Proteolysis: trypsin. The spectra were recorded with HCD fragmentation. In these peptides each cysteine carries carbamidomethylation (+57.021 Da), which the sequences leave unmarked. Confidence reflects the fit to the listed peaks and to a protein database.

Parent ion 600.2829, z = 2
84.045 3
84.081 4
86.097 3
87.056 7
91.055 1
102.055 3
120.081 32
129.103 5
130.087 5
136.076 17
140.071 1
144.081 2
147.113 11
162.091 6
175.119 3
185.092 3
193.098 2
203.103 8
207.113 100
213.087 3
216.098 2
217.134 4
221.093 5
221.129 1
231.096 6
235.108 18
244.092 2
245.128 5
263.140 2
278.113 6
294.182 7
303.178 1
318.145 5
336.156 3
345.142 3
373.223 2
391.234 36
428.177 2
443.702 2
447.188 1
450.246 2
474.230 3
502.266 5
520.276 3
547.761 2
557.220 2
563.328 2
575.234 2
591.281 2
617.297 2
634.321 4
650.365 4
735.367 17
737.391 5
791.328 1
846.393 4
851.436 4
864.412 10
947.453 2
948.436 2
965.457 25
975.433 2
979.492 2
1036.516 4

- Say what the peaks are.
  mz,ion
84.045,imm. E-H2O
84.081,imm. K-NH3
87.056,imm. N
102.055,imm. E
120.081,imm. F
129.103,y1-H2O
130.087,y1-NH3
147.113,y1
203.103,TE-CO internal
207.113,a2
213.087,TE-H2O internal
216.098,TN internal
217.134,PF-CO internal
231.096,TE internal
235.108,b2
244.092,NE internal
245.128,PF internal
294.182,y2
318.145,b3-H2O
336.156,b3
345.142,ETN internal
373.223,y3-H2O
391.234,y3
447.188,b4-H2O
474.230,y8-H2O++
502.266,y4-H2O
520.276,y4
547.761,y9-H2O++
591.281,precursor-H2O++
617.297,y5-NH3
634.321,y5
735.367,y6
791.328,b7-H2O
846.393,y7-H2O
864.412,y7
947.453,y8-H2O
948.436,y8-NH3
965.457,y8

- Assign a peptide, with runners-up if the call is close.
  SFTETNEPFK
Confidence in the match: high, 99%

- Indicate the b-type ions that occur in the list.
  b2 and b3.

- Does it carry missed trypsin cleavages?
  Missed sites: 0.

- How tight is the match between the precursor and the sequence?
  The calculated m/z is 600.2826, so the error is +0.5 ppm.